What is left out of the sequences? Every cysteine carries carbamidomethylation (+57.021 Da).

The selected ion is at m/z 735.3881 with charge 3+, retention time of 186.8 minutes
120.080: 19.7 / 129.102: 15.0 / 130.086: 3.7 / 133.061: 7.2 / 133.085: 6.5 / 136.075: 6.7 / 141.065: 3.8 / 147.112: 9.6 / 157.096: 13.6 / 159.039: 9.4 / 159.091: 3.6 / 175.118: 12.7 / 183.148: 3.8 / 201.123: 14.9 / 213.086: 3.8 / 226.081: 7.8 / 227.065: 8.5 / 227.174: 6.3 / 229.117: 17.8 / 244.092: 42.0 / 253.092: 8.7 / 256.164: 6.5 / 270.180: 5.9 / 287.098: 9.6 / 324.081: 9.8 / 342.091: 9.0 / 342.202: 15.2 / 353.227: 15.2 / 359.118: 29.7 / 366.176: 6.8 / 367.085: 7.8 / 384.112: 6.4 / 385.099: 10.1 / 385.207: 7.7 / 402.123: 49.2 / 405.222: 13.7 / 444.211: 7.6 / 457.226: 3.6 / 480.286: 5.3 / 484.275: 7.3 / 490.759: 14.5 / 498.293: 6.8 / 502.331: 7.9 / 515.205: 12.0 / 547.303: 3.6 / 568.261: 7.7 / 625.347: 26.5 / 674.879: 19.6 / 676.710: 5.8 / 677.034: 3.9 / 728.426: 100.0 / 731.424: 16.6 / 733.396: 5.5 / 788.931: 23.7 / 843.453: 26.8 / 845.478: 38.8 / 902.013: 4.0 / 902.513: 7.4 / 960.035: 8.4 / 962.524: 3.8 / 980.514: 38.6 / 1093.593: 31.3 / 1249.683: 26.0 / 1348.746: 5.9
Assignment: [Carbamyl]-DQDILDLVGVLHDPETLLR, probability 99%
PTMs: carbamylation on the N-terminus
Share of listed intensity explained: 75%
Bonds covered: 14 of 18
Protein: Porphobilinogen deaminase (HMBS, P08397)
Organism: Homo sapiens
Residues whose order the peaks leave open: G9-V10, P14-E15, T16-L18
Peak labels:
175.118  y(1)
502.331  y(4)
728.426  y(6)
843.453  y(7)
980.514  y(8)
490.759  y(8)^2
1093.593  y(9)
547.303  y(9)^2
1249.683  y(11)
625.347  y(11)^2
1348.746  y(12)
674.879  y(12)^2
731.424  y(13)^2
788.931  y(14)^2
845.478  y(15)^2
902.013  y(16)^2
159.039  b(1)
287.098  b(2)
402.123  b(3)
515.205  b(4)
384.112  b(3)-H2O
385.099  b(3)-NH3
129.102  internal VG-CO
157.096  internal VG
201.123  internal DI-CO
213.086  internal DP
227.174  internal IL
229.117  internal DI
244.092  internal QD
253.092  internal HD
256.164  internal VGV
270.180  internal LVG
342.202  internal DIL
366.176  internal LHD
385.207  internal DLVG
457.226  internal DILD
902.513  y(16)^2 isotope

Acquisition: The biological material was derived from Homo sapiens. Experimental condition: run type: fraction series; strain: HEK293; material: cells; dose: 1 mg peptide; fraction: 01. Proteins were digested with trypsin. Fragmentation: HCD.